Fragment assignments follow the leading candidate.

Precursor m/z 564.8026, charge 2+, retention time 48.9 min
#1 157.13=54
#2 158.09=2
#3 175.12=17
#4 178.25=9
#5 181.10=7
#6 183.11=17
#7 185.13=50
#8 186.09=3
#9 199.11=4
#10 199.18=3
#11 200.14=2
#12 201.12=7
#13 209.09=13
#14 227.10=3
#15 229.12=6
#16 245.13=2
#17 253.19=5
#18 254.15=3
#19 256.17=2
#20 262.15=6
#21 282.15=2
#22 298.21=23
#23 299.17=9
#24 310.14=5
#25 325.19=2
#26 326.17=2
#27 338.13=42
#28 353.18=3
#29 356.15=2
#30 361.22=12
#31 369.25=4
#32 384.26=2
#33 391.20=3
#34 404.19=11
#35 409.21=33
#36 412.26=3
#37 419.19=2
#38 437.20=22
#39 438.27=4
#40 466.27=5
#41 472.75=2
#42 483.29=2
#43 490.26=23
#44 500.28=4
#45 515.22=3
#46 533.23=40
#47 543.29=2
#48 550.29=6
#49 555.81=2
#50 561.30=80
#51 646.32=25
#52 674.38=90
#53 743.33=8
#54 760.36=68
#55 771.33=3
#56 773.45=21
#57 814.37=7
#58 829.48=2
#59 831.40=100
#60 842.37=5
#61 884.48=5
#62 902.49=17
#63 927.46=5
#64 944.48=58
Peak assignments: 175.12 is y1; 404.19 is y3; 533.23 is y4; 646.32 is y5; 760.36 is y6; 831.40 is y7; 944.48 is y8; 472.75 is y8^2+; 185.13 is b2; 298.21 is b3; 369.25 is b4; 483.29 is b5; 158.09 is y1-NH3; 515.22 is y4-H2O; 743.33 is y6-NH3; 814.37 is y7-NH3; 927.46 is y8-NH3; 466.27 is b5-NH3; 157.13 is a2; 186.09 is internal-AN; 299.17 is internal-LAN; 412.26 is internal-LLAN
Candidate: ALLANIENDR (99%)
Modifications: none | Theoretical neutral mass: 1127.5935 Da | Precursor mass error: -2.5 ppm | Residues the ladder does not order: A1-L2, N8-D9
Likely also present: EPEVLAEVSR (2+, m/z 564.80): 227.10 is b2; 262.15 is y2; 356.15 is b3; 361.22 is y3; 490.26 is y4; 561.30 is y5; 674.38 is y6; 773.45 is y7; 902.49 is y8

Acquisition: The origin of the sample is Moorella thermoacetica ATCC 39073. Sample details: strain: ATCC 39073. Proteins were proteolysed with trypsin. Instrument: Orbitrap Fusion Lumos (fragmentation by HCD).